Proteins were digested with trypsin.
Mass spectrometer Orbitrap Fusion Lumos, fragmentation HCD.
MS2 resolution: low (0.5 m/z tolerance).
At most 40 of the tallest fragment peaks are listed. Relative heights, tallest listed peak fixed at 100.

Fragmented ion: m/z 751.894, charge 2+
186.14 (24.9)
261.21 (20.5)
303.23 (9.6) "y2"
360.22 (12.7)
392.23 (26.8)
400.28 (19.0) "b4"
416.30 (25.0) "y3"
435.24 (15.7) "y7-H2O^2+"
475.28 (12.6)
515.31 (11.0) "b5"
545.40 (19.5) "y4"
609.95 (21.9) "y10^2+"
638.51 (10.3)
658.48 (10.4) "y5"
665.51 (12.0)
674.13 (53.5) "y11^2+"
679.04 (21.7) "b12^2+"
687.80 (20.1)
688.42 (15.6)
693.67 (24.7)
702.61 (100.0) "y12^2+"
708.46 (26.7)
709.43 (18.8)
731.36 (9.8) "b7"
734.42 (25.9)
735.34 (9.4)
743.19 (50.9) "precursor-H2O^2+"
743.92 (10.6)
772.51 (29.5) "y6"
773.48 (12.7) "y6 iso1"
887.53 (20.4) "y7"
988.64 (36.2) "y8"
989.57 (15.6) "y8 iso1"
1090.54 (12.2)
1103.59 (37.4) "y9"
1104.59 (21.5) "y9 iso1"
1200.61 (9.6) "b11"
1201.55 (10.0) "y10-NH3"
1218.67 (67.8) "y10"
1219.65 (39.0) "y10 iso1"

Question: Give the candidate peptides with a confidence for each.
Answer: VGKDDTDNLEIRK - firm, 99%